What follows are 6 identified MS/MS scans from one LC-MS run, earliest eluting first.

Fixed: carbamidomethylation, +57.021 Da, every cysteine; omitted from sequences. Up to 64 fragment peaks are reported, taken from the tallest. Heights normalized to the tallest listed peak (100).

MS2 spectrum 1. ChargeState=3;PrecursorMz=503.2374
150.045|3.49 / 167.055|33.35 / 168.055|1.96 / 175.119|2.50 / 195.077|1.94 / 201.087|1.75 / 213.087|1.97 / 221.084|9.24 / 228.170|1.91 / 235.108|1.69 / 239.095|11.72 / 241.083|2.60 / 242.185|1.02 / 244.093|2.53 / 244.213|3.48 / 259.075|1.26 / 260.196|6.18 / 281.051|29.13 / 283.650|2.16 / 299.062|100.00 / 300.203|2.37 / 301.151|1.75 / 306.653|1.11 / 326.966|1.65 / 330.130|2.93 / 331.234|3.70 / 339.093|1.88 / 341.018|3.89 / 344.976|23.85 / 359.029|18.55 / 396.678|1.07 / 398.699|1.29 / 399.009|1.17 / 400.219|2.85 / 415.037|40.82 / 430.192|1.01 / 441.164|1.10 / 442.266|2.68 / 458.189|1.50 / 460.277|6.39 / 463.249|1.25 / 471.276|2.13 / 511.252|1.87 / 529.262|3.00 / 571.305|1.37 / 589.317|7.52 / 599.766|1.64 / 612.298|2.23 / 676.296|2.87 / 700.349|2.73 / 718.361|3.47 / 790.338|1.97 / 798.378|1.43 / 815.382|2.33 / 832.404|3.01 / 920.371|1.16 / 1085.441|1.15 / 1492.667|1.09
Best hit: VKGDEM[+15.9949]NEEEAIK
Confidence in the match: 90%
Alternative assignments: -
Share of listed intensity explained: 15%
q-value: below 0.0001
Measured neutral mass: 1506.690 Da
Peak identities:
m/z 589.317: y5
m/z 460.277: y4
m/z 260.196: y2
m/z 331.234: y3
m/z 718.361: y6
m/z 832.404: y7
m/z 529.262: b5
m/z 676.296: b6
m/z 400.219: b4
m/z 700.349: y6-H2O
m/z 442.266: y4-H2O
m/z 815.382: y7-NH3
m/z 612.298: b6-CH4SO
m/z 790.338: b7
m/z 228.170: b2
m/z 511.252: b5-H2O
m/z 571.305: y5-H2O
m/z 242.185: y2-H2O

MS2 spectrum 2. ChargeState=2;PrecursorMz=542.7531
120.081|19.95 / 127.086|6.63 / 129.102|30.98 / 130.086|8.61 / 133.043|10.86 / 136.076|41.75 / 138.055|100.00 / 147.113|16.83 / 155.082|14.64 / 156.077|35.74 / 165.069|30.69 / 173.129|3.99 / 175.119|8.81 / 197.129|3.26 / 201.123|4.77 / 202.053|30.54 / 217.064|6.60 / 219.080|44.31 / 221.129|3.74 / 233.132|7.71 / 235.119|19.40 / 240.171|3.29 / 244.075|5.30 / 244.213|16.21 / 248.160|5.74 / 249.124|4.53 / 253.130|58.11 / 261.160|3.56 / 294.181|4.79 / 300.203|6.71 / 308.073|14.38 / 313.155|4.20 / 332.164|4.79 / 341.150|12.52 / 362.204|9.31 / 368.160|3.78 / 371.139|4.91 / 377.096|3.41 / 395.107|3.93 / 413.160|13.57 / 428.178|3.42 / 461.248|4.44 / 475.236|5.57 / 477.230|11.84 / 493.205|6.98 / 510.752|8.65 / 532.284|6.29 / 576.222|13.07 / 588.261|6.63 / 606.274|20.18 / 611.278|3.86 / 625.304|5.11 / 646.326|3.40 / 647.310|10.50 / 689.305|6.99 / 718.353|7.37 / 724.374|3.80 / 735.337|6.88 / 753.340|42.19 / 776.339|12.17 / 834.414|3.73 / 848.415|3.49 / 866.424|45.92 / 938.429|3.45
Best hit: AM[+15.9949]IFEDNTK
Confidence in the match: 99%
Alternative assignments: -
Share of listed intensity explained: 34%
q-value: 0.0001
Measured neutral mass: 1083.492 Da
Peak identities:
m/z 866.424: y7
m/z 219.080: b2
m/z 753.340: y6
m/z 129.102: y1-H2O
m/z 606.274: y5
m/z 120.081: imm(F)
m/z 147.113: y1
m/z 155.082: b2-CH4SO
m/z 477.230: y4
m/z 362.204: y3
m/z 510.752: precursor-CH4SO 2+
m/z 130.086: y1-NH3
m/z 735.337: y6-H2O
m/z 588.261: y5-H2O
m/z 248.160: y2
m/z 332.164: b3
m/z 848.415: y7-H2O
Another precursor seems to contribute: FGYANAASQR/2 at m/z 542.76, with y1 175.119, b3 368.160, y4 461.248, y5 532.284, y6 646.326

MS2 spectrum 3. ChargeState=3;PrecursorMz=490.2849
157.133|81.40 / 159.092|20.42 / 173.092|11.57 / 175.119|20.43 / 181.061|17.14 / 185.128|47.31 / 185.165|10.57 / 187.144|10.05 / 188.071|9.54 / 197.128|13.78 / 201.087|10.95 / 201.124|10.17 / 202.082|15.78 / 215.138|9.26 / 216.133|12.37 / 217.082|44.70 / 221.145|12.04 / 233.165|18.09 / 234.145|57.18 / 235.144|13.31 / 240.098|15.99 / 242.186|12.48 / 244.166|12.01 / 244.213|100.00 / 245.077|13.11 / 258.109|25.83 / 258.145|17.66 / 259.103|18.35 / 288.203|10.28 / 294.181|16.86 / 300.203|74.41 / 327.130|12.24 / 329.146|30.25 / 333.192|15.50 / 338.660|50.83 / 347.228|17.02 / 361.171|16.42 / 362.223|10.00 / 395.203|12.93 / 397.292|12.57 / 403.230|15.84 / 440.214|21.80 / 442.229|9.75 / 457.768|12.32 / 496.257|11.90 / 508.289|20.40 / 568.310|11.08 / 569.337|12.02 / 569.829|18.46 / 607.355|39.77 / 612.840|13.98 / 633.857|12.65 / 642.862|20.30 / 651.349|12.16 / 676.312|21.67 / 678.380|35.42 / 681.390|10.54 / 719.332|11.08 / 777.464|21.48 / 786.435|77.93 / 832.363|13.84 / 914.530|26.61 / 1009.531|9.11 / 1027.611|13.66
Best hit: LAEQIKPNDIISK
Confidence in the match: 99%
Alternative assignments: -
Share of listed intensity explained: 37%
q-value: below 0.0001
Measured neutral mass: 1467.833 Da
Peak identities:
m/z 157.133: a2
m/z 786.435: y7
m/z 234.145: y2
m/z 185.128: b2
m/z 678.380: y12 2+
m/z 329.146: internal AEQ
m/z 914.530: y8
m/z 440.214: internal PNDI
m/z 642.862: y11 2+
m/z 569.829: y10-NH3 2+
m/z 347.228: y3
m/z 1027.611: y9
m/z 633.857: y11-H2O 2+
m/z 216.133: y2-H2O
m/z 457.768: y8 2+
m/z 327.130: internal PND
m/z 569.337: y10-H2O 2+
m/z 442.229: b4
m/z 1009.531: b9

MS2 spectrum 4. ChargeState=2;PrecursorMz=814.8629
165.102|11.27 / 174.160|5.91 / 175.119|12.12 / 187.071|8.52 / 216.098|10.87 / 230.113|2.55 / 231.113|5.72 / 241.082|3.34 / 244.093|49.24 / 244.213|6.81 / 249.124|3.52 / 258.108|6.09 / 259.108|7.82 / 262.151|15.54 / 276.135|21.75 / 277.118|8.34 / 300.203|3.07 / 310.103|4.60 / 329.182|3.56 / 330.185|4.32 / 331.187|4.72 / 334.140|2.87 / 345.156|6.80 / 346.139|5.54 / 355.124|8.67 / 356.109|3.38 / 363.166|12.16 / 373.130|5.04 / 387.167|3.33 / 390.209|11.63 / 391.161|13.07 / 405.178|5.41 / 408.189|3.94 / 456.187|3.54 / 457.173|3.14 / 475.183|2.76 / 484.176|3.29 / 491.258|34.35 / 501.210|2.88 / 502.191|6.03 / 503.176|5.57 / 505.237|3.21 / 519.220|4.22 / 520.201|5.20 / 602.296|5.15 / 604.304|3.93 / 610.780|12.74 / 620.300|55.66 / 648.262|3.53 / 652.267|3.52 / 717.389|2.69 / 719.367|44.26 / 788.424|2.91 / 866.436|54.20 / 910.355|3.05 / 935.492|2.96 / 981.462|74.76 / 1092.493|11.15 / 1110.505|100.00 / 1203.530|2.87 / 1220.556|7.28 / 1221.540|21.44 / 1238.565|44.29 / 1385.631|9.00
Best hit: GGEFQEDFVETQSR
Confidence in the match: 99%
Alternative assignments: -
Share of listed intensity explained: 84%
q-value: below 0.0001
Measured neutral mass: 1627.711 Da
Peak identities:
m/z 1110.505: y9
m/z 981.462: y8
m/z 620.300: y5
m/z 866.436: y7
m/z 244.093: b3
m/z 1238.565: y10
m/z 719.367: y6
m/z 491.258: y4
m/z 276.135: internal FQ
m/z 1221.540: y10-NH3
m/z 262.151: y2
m/z 391.161: b4
m/z 610.780: y10-H2O 2+
m/z 363.166: a4
m/z 175.119: y1
m/z 390.209: y3
m/z 1092.493: y9-H2O
m/z 216.098: a3
m/z 1385.631: y11
m/z 187.071: internal GE
m/z 277.118: internal EF
m/z 259.108: internal EF-H2O
m/z 1220.556: y10-H2O
m/z 258.108: internal QE
m/z 502.191: b5-NH3
m/z 405.178: internal EFQ
m/z 520.201: internal FQED
m/z 519.220: b5
m/z 648.262: b6
m/z 249.124: internal EF-CO
m/z 387.167: internal EFQ-H2O
m/z 910.355: b8
m/z 501.210: b5-H2O
m/z 334.140: internal GEF
m/z 230.113: internal TQ

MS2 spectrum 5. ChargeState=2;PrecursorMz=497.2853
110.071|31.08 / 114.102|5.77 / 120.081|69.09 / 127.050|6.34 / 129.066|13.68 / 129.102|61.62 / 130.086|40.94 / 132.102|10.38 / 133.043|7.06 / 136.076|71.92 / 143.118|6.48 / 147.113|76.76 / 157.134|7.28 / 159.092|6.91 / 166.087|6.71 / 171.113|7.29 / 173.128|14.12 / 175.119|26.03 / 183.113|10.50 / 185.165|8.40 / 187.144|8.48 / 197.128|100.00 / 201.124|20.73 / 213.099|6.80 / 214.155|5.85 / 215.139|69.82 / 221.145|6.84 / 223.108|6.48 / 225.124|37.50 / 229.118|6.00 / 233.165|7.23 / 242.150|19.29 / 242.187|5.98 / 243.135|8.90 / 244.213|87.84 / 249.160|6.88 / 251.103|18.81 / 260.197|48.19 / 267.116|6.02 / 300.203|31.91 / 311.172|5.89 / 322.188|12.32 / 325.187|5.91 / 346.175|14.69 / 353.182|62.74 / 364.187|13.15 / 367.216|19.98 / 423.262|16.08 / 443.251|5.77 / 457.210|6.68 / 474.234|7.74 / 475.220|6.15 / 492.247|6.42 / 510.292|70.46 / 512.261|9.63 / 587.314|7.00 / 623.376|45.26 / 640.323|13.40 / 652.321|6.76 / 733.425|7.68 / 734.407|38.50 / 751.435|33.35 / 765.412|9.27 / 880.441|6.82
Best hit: ELQISYIK
Confidence in the match: 99%
Alternative assignments: -
Share of listed intensity explained: 59%
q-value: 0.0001
Measured neutral mass: 992.556 Da
Peak identities:
m/z 147.113: y1
m/z 136.076: imm(Y)
m/z 510.292: y4
m/z 215.139: a2
m/z 353.182: b3-H2O
m/z 129.102: y1-H2O
m/z 260.197: y2
m/z 623.376: y5
m/z 130.086: y1-NH3
m/z 734.407: y6-NH3
m/z 225.124: b2-H2O
m/z 751.435: y6
m/z 201.124: internal IS
m/z 367.216: y6-H2O 2+
m/z 242.150: internal LQ
m/z 251.103: internal SY
m/z 423.262: y3
m/z 346.175: internal ISY-H2O
m/z 173.128: internal IS-CO
m/z 364.187: internal ISY
m/z 183.113: internal IS-H2O
m/z 243.135: b2
m/z 733.425: y6-H2O
m/z 223.108: internal SY-CO
m/z 492.247: internal QISY
m/z 242.187: y2-H2O
m/z 214.155: internal LQ-CO

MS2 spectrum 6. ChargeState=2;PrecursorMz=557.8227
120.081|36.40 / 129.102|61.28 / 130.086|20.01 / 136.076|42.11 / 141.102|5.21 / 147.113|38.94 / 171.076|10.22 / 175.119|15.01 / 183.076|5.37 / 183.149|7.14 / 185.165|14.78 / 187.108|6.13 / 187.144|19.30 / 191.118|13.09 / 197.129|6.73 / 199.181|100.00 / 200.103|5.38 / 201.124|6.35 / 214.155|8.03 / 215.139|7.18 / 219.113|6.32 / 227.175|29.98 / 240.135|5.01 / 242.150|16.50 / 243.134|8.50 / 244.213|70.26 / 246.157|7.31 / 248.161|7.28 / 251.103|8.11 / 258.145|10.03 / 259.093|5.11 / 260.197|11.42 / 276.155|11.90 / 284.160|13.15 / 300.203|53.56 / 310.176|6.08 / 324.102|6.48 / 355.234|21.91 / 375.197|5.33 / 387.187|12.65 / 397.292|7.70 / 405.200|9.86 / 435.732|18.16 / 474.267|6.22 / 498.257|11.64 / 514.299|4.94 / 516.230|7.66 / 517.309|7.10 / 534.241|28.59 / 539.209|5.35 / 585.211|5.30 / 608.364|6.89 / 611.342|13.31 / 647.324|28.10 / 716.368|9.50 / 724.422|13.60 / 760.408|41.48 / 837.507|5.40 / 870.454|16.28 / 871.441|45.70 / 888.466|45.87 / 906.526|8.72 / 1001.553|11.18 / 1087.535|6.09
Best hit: IIQLIEEEK
Confidence in the match: 99%
Alternative assignments: -
Share of listed intensity explained: 54%
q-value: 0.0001
Measured neutral mass: 1113.631 Da
Peak identities:
m/z 199.181: a2
m/z 129.102: y1-H2O
m/z 888.466: y7
m/z 871.441: y7-NH3
m/z 760.408: y6
m/z 147.113: y1
m/z 227.175: b2
m/z 534.241: y4
m/z 647.324: y5
m/z 355.234: b3
m/z 130.086: y1-NH3
m/z 435.732: y7-H2O 2+
m/z 242.150: internal IQ
m/z 870.454: y7-H2O
m/z 387.187: y3-H2O
m/z 276.155: y2
m/z 1001.553: y8
m/z 258.145: y2-H2O
m/z 405.200: y3
m/z 243.134: internal IE
m/z 214.155: internal IQ-CO
m/z 516.230: y4-H2O
m/z 215.139: internal IE-CO
m/z 259.093: internal EE

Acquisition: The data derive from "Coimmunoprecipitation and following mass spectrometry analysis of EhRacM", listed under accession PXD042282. Origin (species): Entamoeba histolytica HM-1:IMSS. The sample: strain: HM-1:IMSS; material: trophozoites; genotype: HA-EhRacM overexpression; treatment: DSP crosslinking; medium: BIS medium; extract: anti-HA co-immunoprecipitation eluate. The proteins underwent trypsin digestion. The mass spectrometer used for acquisition was Orbitrap Fusion Lumos.